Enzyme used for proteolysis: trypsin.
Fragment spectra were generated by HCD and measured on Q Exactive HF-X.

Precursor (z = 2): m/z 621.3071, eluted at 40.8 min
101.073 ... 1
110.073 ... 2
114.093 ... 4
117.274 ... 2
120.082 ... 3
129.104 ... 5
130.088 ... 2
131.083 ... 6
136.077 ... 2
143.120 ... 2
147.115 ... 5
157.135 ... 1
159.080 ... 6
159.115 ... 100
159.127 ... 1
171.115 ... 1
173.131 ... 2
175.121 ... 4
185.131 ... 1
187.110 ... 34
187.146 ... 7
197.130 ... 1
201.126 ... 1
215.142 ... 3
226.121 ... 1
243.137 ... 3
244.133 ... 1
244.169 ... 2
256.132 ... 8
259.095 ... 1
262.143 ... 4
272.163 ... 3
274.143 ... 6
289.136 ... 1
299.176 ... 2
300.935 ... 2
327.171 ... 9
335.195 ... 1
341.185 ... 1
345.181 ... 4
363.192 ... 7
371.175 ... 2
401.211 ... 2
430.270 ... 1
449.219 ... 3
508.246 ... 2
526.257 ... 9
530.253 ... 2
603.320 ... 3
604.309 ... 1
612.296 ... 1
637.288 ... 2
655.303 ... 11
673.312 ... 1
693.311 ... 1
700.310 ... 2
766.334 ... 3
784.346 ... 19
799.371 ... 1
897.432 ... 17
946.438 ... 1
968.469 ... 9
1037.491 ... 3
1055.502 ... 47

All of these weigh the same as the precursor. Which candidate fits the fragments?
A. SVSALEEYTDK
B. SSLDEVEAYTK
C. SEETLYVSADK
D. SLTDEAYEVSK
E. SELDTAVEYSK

A
Matched b and y ions stand at 13 for A, 1 for B, 2 for C, 2 for D and 2 for E.

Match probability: 99%
Ion assignments: y1-H2O+ at 129.10, y1-NH3+ at 130.09, int. SA-CO at 131.08, Imm-Y at 136.08, y1+ at 147.12, int. AL-CO at 157.14, int. SA at 159.08, a2+ at 159.12, int. AL at 185.13, b2+ at 187.11, int. LE-CO at 215.14, int. LE at 243.14, y2-H2O+ at 244.13, b3-H2O+ at 256.13, int. EE at 259.10, y2+ at 262.14, int. SAL at 272.16, b3+ at 274.14, b4-H2O+ at 327.17, b4+ at 345.18, y3+ at 363.19, int. SALE at 401.21, y7++ at 449.22, y4-H2O+ at 508.25, y4+ at 526.26, prec-H2O++ at 612.30, y5-H2O+ at 637.29, y5+ at 655.30, y6-H2O+ at 766.33, y6+ at 784.35, y7+ at 897.43, y8+ at 968.47, y9-H2O+ at 1037.49, y9+ at 1055.50